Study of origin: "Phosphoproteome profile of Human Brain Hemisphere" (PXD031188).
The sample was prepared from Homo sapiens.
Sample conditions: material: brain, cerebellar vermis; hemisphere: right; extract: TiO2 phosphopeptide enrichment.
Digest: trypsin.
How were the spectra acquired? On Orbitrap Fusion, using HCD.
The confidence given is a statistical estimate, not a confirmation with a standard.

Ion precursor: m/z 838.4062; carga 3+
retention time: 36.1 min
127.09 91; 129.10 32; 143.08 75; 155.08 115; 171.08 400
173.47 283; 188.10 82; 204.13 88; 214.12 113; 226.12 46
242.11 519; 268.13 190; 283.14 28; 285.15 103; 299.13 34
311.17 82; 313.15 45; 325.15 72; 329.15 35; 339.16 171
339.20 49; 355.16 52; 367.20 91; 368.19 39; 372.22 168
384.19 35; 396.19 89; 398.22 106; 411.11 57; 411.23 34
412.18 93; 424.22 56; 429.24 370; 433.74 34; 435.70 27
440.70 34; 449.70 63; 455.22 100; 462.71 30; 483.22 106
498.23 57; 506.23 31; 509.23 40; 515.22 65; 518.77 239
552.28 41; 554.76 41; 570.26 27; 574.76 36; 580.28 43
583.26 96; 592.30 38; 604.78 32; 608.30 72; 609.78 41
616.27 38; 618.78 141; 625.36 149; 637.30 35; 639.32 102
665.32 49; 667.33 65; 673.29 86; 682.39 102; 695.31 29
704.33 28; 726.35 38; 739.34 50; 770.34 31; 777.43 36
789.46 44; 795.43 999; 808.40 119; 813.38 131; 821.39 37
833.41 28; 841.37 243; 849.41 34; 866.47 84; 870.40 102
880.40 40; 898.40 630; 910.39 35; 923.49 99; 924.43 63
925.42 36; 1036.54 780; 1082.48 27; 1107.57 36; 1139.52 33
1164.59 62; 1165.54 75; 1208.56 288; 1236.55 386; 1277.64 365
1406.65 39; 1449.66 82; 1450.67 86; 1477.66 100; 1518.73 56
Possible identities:
1. TKC(cam)FEMTIPQFQNFYRQFK	doubtful, 25%
2. other	leaning, 75%
Peak assignments: 1277.64 -> y9, 639.32 -> y9++, 898.40 -> b7, 449.70 -> b7++, 506.23 -> b8++, 554.76 -> b9++, 1236.55 -> b10, 618.78 -> b10++, 813.38 -> b13++, 129.10 -> y1-H2O, 609.78 -> b10-H2O++